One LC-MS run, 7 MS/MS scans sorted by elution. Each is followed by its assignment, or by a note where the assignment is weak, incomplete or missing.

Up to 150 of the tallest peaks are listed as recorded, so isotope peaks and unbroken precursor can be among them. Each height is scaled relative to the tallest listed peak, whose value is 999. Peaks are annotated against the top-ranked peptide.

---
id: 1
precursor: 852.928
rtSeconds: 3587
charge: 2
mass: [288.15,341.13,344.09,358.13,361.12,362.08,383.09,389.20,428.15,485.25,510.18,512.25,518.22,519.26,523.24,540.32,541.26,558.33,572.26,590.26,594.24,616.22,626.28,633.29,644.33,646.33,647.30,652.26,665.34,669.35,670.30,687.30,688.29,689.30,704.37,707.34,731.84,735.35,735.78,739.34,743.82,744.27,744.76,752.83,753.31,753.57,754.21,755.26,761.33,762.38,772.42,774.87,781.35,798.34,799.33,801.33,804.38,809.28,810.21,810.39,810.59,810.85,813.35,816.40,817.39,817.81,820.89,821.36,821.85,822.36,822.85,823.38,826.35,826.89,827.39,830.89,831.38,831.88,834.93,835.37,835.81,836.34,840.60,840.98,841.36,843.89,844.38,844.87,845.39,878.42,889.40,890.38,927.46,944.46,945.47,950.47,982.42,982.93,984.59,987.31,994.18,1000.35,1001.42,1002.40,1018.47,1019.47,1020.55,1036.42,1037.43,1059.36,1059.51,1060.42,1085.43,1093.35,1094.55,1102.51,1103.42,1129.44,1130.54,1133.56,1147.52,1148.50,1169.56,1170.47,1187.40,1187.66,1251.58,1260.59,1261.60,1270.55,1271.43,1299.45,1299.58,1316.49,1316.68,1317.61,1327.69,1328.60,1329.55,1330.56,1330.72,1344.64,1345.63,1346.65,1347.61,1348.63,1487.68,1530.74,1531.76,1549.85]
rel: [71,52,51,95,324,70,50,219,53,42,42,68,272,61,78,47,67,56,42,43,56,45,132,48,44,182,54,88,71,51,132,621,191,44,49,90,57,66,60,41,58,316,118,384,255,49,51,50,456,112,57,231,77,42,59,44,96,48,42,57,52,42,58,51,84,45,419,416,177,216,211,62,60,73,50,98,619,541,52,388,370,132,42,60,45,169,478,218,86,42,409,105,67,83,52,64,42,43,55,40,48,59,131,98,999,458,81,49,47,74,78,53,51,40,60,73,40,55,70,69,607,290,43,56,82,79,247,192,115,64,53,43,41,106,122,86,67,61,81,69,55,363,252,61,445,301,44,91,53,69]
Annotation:
288.15 y2
389.20 y3
518.22 y4
646.33 y5
761.33 y6
889.40 y7
1018.47 y8
1147.52 y9
1260.59 y10
1347.61 y11
752.83 y12^2
358.13 b3
558.33 b5
687.30 b6
816.40 b7
944.46 b8
1059.51 b9
1187.40 b10
1316.68 b11
1530.74 b13
1001.42 y8-17
1129.44 y9-18
1329.55 y11-18
1487.68 y12-17
341.13 b3-17
428.15 b4-17
540.32 b5-18
541.26 b5-17
669.35 b6-18
670.30 b6-17
798.34 b7-18
799.33 b7-17
927.46 b8-17
1169.56 b10-18
1170.47 b10-17
1299.45 b11-17
843.89 precursor-18^2
844.87 precursor-17^2
519.26 y4 isotope
647.30 y5 isotope
688.29 b6 isotope
762.38 y6 isotope
890.38 y7 isotope
945.47 b8 isotope
1002.40 y8-17 isotope
1019.47 y8 isotope
1060.42 b9 isotope
1148.50 y9 isotope
1261.60 y10 isotope
1317.61 b11 isotope
1348.63 y11 isotope
1531.76 b13 isotope
Hits:
  SLR(cit)SLEEQDQETLR: 90%
Formula: C69H117N21O29
Bond coverage: 12 of 13
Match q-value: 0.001
Organism: Homo sapiens
Observed mass: 1703.841 Da
Residues whose order the peaks leave open: S1-L2

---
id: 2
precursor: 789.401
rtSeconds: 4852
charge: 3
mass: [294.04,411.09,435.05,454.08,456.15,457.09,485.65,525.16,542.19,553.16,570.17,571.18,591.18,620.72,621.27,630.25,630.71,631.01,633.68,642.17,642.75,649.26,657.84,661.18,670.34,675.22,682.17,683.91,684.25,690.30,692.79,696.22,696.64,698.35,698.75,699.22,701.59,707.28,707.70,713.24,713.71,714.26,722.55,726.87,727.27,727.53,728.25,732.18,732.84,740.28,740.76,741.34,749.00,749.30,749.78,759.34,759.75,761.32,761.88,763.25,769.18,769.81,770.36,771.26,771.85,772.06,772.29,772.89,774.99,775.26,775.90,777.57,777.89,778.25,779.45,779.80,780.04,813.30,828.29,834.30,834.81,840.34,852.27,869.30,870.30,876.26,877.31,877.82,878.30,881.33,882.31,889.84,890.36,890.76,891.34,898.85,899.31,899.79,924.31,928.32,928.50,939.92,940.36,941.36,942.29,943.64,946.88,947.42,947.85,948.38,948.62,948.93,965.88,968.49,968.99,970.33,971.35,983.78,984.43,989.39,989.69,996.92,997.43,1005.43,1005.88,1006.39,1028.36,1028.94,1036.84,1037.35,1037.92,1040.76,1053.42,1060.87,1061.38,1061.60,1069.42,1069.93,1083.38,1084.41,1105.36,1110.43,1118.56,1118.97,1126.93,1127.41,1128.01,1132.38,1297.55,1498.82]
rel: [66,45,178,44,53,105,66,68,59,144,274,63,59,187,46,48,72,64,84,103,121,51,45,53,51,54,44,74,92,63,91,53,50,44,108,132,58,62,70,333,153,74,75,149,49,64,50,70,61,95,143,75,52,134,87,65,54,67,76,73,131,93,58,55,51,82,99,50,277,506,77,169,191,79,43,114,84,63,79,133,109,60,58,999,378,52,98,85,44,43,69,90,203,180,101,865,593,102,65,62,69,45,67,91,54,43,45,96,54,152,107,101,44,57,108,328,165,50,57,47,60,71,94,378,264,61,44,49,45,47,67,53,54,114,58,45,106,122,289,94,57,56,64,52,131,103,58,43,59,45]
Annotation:
294.04 y2
772.29 y6
869.30 y7
970.33 y8
1083.38 y9
620.72 y10^2
1297.55 y11
713.24 y12^2
769.81 y13^2
834.30 y14^2
898.85 y15^2
948.38 y16^2
1005.43 y17^2
1069.93 y18^2
1126.93 y19^2
570.17 b5
699.22 b6
828.29 b7
941.36 b8
642.17 b11^2
698.75 b12^2
749.30 b13^2
553.16 b5-17
571.18 b5 isotope
870.30 y7 isotope
942.29 b8 isotope
971.35 y8 isotope
1084.41 y9 isotope
Hits:
  IDQNVEELKGR(cit)LTPYADEFK: 90%
Formula: C105H164N26O36
Bond coverage: 15 of 19
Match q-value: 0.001
Organism: Homo sapiens
Observed mass: 2365.181 Da
Residues whose order the peaks leave open: Y15-E18, F19-K20

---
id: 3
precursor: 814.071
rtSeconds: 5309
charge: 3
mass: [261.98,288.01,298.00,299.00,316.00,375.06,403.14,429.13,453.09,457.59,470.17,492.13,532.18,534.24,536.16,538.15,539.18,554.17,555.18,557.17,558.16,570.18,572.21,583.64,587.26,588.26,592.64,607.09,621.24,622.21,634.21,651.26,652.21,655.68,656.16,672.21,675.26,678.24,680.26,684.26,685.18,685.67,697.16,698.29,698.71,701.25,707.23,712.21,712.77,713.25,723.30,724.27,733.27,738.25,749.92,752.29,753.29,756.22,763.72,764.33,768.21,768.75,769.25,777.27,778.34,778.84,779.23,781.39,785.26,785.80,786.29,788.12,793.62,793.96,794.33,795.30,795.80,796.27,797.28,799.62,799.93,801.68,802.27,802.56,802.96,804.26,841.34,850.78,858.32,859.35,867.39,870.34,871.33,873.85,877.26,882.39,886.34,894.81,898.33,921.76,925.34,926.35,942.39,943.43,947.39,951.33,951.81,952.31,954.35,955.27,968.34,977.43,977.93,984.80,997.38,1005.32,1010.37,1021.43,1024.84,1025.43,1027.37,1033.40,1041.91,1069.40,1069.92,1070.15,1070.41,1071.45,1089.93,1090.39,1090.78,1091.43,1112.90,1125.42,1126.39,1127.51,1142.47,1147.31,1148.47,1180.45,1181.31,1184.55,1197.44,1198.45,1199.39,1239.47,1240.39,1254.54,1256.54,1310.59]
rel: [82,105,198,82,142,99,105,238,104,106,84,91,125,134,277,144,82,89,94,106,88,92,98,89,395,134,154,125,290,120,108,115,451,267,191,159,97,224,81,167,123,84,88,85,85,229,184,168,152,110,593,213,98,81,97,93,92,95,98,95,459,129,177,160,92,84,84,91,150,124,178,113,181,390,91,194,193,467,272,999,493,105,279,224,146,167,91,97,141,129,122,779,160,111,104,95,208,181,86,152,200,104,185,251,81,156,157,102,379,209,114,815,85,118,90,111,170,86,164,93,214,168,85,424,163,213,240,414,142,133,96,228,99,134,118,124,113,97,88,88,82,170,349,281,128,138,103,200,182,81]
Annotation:
261.98 y2
375.06 y3
538.15 y4
652.21 y5
723.30 y6
870.34 y7
1027.37 y8
1142.47 y9
1256.54 y10
749.92 y12^2
572.21 b5
701.25 b6
942.39 b8
1071.45 b9
1184.55 b10
707.23 b12^2
785.80 b13^2
1033.40 b17^2
1089.93 b18^2
554.17 b5-18
555.18 b5-17
684.26 b6-17
796.27 b7-18
925.34 b8-17
724.27 y6 isotope
871.33 y7 isotope
926.35 b8-17 isotope
Hits:
  TNEKVELQELNDR(cit)FANYIDK: 90%
Formula: C106H166N28O38
Bond coverage: 13 of 19
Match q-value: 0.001
Organism: Homo sapiens
Observed mass: 2439.191 Da
Residues whose order the peaks leave open: T1-V5, L7-Q8, D19-K20

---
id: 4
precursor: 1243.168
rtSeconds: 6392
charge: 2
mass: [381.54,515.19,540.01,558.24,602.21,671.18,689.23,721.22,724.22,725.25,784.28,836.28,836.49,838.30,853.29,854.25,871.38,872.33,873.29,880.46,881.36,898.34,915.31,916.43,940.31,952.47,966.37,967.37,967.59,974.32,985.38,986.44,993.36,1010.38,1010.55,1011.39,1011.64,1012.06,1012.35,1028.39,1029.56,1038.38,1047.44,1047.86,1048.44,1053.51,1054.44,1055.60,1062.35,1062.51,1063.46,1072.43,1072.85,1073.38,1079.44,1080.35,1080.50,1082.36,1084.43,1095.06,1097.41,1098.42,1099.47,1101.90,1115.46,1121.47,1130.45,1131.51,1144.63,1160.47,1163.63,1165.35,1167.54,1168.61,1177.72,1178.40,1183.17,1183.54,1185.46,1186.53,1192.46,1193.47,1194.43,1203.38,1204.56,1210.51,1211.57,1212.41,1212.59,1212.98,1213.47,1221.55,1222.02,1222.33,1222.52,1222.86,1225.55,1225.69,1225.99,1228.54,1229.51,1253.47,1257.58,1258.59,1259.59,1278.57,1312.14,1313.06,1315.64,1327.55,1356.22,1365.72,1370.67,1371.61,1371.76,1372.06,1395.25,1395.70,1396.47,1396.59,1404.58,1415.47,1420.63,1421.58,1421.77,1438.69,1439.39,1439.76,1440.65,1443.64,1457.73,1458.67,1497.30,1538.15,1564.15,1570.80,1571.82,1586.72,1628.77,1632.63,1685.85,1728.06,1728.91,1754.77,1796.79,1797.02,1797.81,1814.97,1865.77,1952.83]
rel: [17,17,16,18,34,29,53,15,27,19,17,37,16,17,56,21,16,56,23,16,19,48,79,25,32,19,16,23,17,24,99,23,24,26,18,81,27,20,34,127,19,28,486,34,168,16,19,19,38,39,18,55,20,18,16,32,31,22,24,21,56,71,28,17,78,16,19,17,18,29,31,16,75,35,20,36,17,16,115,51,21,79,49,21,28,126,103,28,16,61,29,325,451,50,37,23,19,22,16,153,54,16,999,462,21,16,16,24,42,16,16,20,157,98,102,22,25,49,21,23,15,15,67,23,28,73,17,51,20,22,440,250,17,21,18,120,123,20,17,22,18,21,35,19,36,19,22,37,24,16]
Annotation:
602.21 y5
689.23 y6
836.28 y7
1047.44 y9
1160.47 y10
1257.58 y11
1370.67 y12
1457.73 y13
1570.80 y14
1814.97 y16
671.18 b6
915.31 b8
1028.39 b9
1115.46 b10
1228.54 b11
1438.69 b13
1796.79 b16
898.34 b8-17
1010.38 b9-18
1011.39 b9-17
1097.41 b10-18
1098.42 b10-17
1210.51 b11-18
1420.63 b13-18
1865.77 b17-18
916.43 b8 isotope
1029.56 b9 isotope
1099.47 b10-17 isotope
1211.57 b11-18 isotope
1229.51 b11 isotope
1258.59 y11 isotope
1371.61 y12 isotope
1458.67 y13 isotope
1571.82 y14 isotope
Hits:
  LLEGEESR(cit)ISLPLPNFSSLNLR: 90%
Formula: C110H181N29O36
Bond coverage: 10 of 21
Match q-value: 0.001
Organism: Homo sapiens
Observed mass: 2484.321 Da
Residues whose order the peaks leave open: L1-E6, S7-R8, P14-N15, S18-R22

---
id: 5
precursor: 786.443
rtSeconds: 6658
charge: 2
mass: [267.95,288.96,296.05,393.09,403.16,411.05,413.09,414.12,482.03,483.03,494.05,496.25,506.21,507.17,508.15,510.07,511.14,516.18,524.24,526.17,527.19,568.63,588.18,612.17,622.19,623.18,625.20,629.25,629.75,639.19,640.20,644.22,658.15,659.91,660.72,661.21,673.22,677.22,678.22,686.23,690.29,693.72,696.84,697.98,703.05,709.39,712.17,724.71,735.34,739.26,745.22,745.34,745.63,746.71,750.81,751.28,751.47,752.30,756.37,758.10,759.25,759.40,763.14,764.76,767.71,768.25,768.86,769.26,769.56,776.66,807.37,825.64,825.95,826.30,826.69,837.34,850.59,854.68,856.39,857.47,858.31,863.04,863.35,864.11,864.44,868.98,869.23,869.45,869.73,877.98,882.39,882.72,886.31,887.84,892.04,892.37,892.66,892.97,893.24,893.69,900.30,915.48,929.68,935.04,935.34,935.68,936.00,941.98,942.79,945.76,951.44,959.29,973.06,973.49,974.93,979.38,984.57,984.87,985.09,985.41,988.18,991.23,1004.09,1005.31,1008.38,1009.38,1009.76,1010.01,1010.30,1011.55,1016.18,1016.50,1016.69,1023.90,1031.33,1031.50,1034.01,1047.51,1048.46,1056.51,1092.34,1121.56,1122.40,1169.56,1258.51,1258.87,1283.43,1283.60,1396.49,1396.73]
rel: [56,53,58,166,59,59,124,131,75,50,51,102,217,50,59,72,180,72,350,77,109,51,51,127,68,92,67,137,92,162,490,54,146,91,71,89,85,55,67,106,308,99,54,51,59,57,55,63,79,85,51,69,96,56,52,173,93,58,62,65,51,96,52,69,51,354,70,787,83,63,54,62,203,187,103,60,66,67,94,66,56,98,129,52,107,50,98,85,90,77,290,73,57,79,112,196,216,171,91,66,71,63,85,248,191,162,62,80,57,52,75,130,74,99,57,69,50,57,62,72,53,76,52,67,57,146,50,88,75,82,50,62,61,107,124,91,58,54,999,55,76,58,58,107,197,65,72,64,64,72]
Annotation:
403.16 y3
516.18 y4
690.29 y6
837.34 y7
1048.46 y9
1258.51 y11
629.75 y11^2
524.24 b5
735.34 b7
882.39 b8
1056.51 b10
1169.56 b11
673.22 y6-17
296.05 b3-18
393.09 b4-18
506.21 b5-18
496.25 a5
507.17 b5-18 isotope
Hits:
  ISLPLPNFSSLN(deam)LR: 90%
Formula: C72H118N18O21
Bond coverage: 6 of 13
Organism: Homo sapiens
Observed mass: 1570.871 Da
Residues whose order the peaks leave open: I1-L3, P4-L5, P6-N7, N12-R14

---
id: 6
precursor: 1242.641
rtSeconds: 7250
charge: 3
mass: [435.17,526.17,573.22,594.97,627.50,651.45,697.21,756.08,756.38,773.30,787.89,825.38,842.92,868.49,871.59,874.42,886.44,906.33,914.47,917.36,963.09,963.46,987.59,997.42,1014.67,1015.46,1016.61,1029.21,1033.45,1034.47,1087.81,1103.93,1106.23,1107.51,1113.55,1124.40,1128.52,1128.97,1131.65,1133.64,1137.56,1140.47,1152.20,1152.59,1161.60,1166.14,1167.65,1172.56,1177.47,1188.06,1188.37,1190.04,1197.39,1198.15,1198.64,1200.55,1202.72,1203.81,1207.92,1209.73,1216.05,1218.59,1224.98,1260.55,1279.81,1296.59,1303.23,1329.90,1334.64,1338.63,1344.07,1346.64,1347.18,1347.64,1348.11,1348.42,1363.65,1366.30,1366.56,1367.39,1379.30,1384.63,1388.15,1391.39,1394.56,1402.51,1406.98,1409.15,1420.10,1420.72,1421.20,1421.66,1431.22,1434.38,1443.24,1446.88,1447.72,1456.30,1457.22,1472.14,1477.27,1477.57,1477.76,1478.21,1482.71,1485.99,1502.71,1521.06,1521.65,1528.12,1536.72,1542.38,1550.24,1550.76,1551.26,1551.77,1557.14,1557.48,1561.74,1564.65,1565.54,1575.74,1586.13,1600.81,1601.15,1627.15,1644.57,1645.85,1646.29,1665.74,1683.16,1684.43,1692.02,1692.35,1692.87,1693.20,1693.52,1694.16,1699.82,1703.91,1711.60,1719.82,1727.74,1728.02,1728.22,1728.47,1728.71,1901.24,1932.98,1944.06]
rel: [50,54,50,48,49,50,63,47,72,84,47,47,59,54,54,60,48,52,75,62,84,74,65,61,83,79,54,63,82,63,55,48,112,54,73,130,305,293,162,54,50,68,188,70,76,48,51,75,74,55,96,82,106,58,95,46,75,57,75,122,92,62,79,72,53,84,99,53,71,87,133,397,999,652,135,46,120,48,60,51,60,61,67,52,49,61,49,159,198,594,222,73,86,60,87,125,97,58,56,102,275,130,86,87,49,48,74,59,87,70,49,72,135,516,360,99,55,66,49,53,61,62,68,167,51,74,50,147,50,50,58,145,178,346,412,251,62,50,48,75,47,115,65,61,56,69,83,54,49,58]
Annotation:
435.17 y3
697.21 y5
1197.39 y9
1296.59 y10
1482.71 y12
1347.18 y24^2
1420.72 y25^2
1477.27 y26^2
1550.76 y27^2
1692.35 y30^2
1128.52 y30^3
773.30 b8
886.44 b9
1033.45 b10
1166.14 b23^2
1216.05 b24^2
868.49 b9-18
1209.73 b12-18
1034.47 b10 isotope
Hits:
  TVAAPSVFIFPPSDEQLKSGTASVVC(cam)LLNN(deam)FYPR: 30%
  TVAAPSVFIFPPSDEQLKSGTASVVC(cam)LLNNFYPR(cit): 25%
  TVAAPSVFIFPPSDEQLKSGTASVVC(cam)LLN(deam)NFYPR: 15%
The doubt is over which residue is modified.
Observed mass: 3724.901 Da

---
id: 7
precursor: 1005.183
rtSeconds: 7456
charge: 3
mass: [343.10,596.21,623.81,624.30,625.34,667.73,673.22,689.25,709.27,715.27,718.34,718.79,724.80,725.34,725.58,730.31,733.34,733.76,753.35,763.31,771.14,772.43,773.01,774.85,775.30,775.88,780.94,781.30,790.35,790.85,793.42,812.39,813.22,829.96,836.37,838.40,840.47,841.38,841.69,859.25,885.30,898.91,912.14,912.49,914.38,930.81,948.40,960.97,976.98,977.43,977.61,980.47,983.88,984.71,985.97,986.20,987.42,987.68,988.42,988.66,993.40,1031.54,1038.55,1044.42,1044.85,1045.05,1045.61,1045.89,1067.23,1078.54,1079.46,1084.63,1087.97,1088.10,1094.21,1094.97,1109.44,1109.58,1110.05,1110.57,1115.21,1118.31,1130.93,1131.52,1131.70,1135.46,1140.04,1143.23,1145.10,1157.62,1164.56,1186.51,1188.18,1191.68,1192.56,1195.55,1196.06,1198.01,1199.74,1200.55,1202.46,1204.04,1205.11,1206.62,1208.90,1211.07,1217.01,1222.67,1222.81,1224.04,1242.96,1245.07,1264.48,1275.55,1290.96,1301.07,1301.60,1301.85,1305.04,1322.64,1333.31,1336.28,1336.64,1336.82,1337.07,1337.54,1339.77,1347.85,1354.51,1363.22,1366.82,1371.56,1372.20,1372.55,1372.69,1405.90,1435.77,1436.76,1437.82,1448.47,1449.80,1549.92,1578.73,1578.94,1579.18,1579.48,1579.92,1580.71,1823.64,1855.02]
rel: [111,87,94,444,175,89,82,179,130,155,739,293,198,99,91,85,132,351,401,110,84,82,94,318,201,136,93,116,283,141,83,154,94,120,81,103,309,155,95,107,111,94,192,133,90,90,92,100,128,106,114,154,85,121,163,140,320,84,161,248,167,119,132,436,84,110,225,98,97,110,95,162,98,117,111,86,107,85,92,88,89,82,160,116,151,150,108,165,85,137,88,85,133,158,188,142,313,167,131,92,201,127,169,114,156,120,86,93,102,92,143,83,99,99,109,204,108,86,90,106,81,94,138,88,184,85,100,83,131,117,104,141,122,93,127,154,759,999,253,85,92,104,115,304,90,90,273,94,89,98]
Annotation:
343.10 y3
624.30 y6
753.35 y7
840.47 y8
987.42 y9
1044.42 y10
1191.68 y11
1435.77 y13
718.34 y13^2
774.85 y14^2
980.47 y18^2
1140.04 y21^2
1204.04 y22^2
733.76 b13^2
1578.94 b14
838.40 b15^2
912.14 b16^2
1196.06 b21^2
1336.28 b24^2
1371.56 b25^2
625.34 y6 isotope
841.38 y8 isotope
Hits:
  QLDSYKN(deam)GFLNLALPFFGFSEPLAAPR: 85%
  QLDSYKNGFLN(deam)LALPFFGFSEPLAAPR: 5%
  Q(deam)LDSYKNGFLNLALPFFGFSEPLAAPR: 5%
The doubt is over which residue is modified.
Formula: C143H209N33O39
Bond coverage: 14 of 26
Organism: Homo sapiens
Observed mass: 3012.527 Da
Residues whose order the peaks leave open: Q1-Y5, N7-F9, L10-A13, P22-A24, P26-R27

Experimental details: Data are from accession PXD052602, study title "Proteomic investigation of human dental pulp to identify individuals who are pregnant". Organism: Homo sapiens. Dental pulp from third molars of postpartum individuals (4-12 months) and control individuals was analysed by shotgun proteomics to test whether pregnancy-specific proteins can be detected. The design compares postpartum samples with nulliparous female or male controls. Sample details: material: dental pulp. Proteins were subjected to digestion with trypsin. Instrument and fragmentation method: LTQ Orbitrap Elite, CID. Low-resolution MS/MS; allow 0.5 m/z on fragment masses.